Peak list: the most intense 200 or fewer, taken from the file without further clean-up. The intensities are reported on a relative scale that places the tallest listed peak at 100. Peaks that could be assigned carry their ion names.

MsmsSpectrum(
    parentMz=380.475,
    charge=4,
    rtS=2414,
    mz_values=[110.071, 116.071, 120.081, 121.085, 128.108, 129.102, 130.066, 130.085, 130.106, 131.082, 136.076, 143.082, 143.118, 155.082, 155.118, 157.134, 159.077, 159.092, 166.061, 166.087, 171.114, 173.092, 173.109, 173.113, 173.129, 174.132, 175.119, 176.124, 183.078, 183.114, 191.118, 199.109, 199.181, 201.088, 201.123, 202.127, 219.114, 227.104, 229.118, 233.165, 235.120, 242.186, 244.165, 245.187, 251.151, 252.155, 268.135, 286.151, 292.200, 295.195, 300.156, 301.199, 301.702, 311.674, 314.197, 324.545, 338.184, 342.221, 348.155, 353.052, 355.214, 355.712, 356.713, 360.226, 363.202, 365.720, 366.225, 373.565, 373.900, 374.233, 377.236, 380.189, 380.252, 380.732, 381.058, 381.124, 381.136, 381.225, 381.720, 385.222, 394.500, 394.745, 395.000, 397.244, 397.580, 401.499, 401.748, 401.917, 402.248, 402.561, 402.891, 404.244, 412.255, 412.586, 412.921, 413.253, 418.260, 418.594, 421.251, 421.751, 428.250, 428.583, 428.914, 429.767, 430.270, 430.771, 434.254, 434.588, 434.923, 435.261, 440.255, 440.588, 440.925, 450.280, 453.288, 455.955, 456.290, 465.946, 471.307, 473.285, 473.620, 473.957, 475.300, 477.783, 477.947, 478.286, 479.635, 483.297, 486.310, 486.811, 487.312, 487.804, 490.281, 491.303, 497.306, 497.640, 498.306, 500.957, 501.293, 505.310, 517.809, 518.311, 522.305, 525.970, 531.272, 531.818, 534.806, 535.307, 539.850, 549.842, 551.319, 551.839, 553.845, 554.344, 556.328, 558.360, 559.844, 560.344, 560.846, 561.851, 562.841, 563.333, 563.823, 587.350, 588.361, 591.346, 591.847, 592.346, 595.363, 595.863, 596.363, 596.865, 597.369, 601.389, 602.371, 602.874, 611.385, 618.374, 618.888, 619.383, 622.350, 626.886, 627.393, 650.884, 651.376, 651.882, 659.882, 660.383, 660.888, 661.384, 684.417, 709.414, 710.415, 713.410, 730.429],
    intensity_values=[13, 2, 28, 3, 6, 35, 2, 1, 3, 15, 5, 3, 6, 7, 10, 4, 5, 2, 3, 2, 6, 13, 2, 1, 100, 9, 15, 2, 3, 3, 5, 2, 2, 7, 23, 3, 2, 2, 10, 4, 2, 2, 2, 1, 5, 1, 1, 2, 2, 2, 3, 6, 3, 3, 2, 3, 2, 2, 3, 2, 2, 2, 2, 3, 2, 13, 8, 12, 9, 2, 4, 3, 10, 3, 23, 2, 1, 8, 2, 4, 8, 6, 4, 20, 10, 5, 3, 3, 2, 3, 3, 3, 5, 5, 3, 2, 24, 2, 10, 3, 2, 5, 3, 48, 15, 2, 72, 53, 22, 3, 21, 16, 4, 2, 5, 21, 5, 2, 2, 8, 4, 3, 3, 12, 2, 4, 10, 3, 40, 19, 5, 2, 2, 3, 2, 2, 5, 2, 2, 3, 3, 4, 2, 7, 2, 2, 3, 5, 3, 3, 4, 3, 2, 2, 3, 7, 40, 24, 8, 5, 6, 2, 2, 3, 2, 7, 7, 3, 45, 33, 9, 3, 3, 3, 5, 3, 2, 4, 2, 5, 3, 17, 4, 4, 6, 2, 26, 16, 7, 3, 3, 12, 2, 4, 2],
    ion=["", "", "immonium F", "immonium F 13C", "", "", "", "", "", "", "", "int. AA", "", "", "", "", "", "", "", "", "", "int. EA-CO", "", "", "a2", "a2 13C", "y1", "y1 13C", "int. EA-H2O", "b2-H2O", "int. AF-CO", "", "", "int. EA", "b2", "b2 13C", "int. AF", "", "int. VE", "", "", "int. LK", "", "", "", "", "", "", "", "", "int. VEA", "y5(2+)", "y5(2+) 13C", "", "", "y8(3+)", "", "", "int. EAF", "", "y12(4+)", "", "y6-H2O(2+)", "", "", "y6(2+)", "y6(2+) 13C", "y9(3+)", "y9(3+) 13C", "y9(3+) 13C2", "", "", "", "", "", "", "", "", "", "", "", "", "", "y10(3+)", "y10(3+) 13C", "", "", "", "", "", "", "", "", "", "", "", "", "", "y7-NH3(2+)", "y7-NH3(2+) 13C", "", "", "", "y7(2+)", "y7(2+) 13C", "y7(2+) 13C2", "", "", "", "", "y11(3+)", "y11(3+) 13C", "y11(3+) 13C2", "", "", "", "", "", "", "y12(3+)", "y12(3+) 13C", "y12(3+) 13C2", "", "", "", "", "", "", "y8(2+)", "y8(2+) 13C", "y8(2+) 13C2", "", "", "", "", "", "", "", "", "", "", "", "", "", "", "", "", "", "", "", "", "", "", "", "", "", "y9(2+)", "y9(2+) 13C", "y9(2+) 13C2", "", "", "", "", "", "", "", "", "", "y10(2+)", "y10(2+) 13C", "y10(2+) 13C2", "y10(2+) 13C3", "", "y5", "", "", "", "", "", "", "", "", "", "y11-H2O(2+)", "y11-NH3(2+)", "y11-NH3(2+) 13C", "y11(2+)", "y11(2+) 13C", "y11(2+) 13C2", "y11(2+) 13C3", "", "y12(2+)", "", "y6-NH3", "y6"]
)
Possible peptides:
  TVEAFLKEAARKR [high, 99%]
Modifications: none; Share of listed intensity explained: 52%; Bond coverage: 9 of 12; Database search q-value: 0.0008; From protein: Translation initiation factor eIF2B subunit beta (EIF2B2, P49770); Position in protein: 173-185; Residues whose order the peaks leave open: A9-K12

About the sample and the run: Species listed for the study: Escherichia coli and Homo sapiens. Sample conditions: strain: A549; material: cells. Undigested sample; no protease applied. Fragmentation: HCD; instrument: Orbitrap Exploris 480.